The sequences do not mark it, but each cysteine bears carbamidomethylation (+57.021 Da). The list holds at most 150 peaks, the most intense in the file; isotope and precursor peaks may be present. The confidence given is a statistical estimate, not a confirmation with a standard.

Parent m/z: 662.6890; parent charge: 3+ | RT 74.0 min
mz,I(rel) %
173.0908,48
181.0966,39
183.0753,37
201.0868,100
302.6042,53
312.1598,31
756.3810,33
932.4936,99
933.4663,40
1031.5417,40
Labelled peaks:
- 173.0908: a2
- 183.0753: b2-H2O
- 201.0868: b2
- 756.3810: b7
- 932.4936: y8
- 1031.5417: y9
Best match: EALLEEAKAVADESNIKR [possible]
Observed mass: 1985.045 Da

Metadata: Taxon: Microbacterium sp. The sample: strain: Viu2A. Enzyme: trypsin. The mass spectrometer was Q Exactive HF.